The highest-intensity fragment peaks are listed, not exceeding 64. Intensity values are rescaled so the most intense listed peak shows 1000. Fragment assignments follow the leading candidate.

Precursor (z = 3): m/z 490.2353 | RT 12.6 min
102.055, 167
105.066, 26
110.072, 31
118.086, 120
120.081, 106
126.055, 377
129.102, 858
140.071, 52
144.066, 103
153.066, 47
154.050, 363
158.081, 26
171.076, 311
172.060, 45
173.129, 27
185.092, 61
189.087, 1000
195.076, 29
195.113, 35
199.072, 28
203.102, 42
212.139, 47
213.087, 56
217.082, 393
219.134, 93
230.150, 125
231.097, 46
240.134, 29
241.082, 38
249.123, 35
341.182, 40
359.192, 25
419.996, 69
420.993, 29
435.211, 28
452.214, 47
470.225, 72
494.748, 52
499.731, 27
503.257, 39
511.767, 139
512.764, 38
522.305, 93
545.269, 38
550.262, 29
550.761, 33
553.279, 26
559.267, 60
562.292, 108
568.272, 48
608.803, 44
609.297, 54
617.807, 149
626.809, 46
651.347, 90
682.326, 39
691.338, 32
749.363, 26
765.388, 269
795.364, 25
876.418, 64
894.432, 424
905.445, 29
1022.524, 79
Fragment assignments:
118.086 → y1 +V
219.134 → y2 +T
522.305 → y4 +RF
651.347 → y5 +E
765.388 → y6 +N
894.432 → y7 +E
1022.524 → y8 +K
511.767 → y8++
562.292 → y9++ +T
626.809 → y10++ +E
691.338 → y11++ +E
217.082 → b2 +SE
876.418 → y7-H2O
503.257 → y8-NH3++
553.279 → y9-H2O++
617.807 → y10-H2O++
682.326 → y11-H2O++
199.072 → b2-H2O
189.087 → a2
203.102 → int(ET-CO)
212.139 → int(TK-H2O)
213.087 → int(ET-H2O)
230.150 → int(TK)
231.097 → int(ET)
249.123 → int(FT)
341.182 → int(ETK-H2O)
359.192 → int(ETK)
102.055 → imm. E
120.081 → imm. F
Suggested sequence: SEETKENERFTV, probability 99%
Modified residues: none
Calculated monoisotopic mass: 1467.6842 Da
Bonds covered: 10 of 11
Protein: Complement C3 (C3, Q2UVX4)
Protein's organism: Bos taurus
Residues whose order the peaks leave open: R9-F10

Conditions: Material from Homo sapiens was analysed. Conditions of this sample: material: kidney tumour tissue; clinical group: renal cell carcinoma; extract: HLA class I immunopeptides (W6/32 immunoprecipitation); fraction: 2. These are peptides measured without any protease digest. The measurements were made on Q Exactive HF.